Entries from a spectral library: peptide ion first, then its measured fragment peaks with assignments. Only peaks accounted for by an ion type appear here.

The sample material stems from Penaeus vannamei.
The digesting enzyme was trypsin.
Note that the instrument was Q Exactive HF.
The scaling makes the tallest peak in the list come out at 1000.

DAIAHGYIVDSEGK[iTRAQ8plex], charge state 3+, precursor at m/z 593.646
1) pic 102.055 intensité 210 = immonium E
2) pic 110.071 intensité 339 = immonium H
3) pic 136.076 intensité 113 = immonium Y
4) pic 159.076 intensité 98 = a2
5) pic 187.070 intensité 87 = b2
6) pic 451.315 intensité 406 = y1
7) pic 508.251 intensité 140 = b5
8) pic 508.337 intensité 1000 = y2
9) pic 565.270 intensité 179 = b6
10) pic 637.379 intensité 139 = y3
11) pic 700.341 intensité 141 = a7
12) pic 724.413 intensité 133 = y4
13) pic 728.336 intensité 480 = b7
14) pic 839.440 intensité 108 = y5
15) pic 841.419 intensité 424 = b8
16) pic 940.486 intensité 87 = b9
ID confidence: 99%

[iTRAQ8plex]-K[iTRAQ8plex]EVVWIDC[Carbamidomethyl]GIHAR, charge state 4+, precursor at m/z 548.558
1) pic 102.055 intensité 163 = immonium E
2) pic 110.071 intensité 710 = immonium H
3) pic 133.044 intensité 94 = immonium C(cam)
4) pic 159.091 intensité 824 = immonium W
5) pic 175.119 intensité 385 = y1
6) pic 192.111 intensité 147 = y3^2
7) pic 246.156 intensité 149 = y2
8) pic 357.178 intensité 108 = y6^2
9) pic 369.253 intensité 183 = b1^2
10) pic 383.216 intensité 276 = y3
11) pic 433.775 intensité 677 = b2^2
12) pic 483.309 intensité 810 = b3^2
13) pic 532.844 intensité 1000 = b4^2
14) pic 553.320 intensité 244 = y5
15) pic 625.884 intensité 187 = b5^2
16) pic 713.349 intensité 270 = y6
17) pic 828.378 intensité 404 = y7
18) pic 941.466 intensité 136 = y8
ID confidence: 99%